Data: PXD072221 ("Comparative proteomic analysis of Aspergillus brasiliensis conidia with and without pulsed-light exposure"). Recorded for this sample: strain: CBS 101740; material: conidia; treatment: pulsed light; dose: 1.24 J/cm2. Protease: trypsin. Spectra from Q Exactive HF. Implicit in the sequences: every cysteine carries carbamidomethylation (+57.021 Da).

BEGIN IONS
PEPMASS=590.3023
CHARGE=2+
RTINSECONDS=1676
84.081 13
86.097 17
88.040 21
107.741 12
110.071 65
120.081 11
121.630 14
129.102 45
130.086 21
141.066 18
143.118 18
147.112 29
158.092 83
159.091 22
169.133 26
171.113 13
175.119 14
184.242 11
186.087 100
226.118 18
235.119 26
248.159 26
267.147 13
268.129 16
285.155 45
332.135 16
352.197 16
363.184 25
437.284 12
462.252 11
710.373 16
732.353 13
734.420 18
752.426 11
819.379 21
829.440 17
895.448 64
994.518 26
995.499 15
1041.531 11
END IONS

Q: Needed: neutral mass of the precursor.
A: Take the m/z, subtract 1.00728, multiply what remains by 2, and you get 1178.590 Da.

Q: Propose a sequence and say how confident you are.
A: NAVGQTFVDTK
P(correct): 99%

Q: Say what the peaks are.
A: {"84.081": "imm(K-NH3)", "88.040": "imm(D)", "120.081": "imm(F)", "129.102": "y1-H2O", "130.086": "y1-NH3", "143.118": "internal AV-CO", "147.112": "y1", "158.092": "a2", "171.113": "internal AV", "186.087": "b2", "248.159": "y2", "267.147": "b3-H2O", "268.129": "b3-NH3", "285.155": "b3", "363.184": "y3", "462.252": "y4", "710.373": "y6", "895.448": "y8", "994.518": "y9"}

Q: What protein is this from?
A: Fatty acid synthase subunit beta (ASPBRDRAFT_194025, A0A1L9UV02), residues 583 to 593.

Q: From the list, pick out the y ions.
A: y1, y2, y3, y4, y6, y8 and y9.

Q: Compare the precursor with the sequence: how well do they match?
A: The error is -2.6 ppm, given a calculated m/z of 590.3039.

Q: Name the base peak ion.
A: Assignment for m/z 186.087: b2, i.e. the first 2 residues (NA), charge 1+.